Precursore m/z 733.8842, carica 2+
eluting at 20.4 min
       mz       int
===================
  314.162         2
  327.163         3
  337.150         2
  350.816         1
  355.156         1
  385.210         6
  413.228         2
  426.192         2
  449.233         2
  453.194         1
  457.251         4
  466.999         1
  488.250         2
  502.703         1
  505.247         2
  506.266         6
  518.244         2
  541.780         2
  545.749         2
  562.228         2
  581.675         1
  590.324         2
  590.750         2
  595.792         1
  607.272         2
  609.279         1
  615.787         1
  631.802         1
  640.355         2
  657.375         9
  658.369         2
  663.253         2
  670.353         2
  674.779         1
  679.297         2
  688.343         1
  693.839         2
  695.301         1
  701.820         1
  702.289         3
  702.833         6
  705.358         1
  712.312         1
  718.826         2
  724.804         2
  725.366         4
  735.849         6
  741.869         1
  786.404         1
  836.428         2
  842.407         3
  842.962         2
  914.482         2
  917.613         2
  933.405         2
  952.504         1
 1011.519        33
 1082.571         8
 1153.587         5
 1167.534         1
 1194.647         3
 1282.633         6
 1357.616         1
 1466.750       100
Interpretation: AIEAAPQEPEQKR
Conf.: 99%
Competing matches: -
Modifications: none; Molecular formula: C62H103N19O22; Theoretical neutral mass: 1465.7525 Da; Backbone bonds with an ion: 7 of 12; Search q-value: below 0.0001; Protein match: FLYWCH family member 2 (FLYWCH2, Q96CP2); Organism: Homo sapiens
Ion assignments: y5 657.375, y6 786.404, y7 914.482, y8 1011.519, y8++ 506.266, y9 1082.571, y9++ 541.780, y10 1153.587, y11 1282.633, b4 385.210, y7-NH3++ 449.233, precursor-NH3++ 725.366

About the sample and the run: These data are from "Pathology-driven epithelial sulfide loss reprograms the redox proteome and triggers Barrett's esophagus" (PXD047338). Source species: Homo sapiens. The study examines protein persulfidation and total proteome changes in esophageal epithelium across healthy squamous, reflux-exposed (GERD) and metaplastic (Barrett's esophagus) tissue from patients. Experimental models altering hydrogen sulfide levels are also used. Experimental condition: material: esophageal biopsy. The sample was digested using trypsin. The mass spectrometer used for acquisition was timsTOF Pro 2.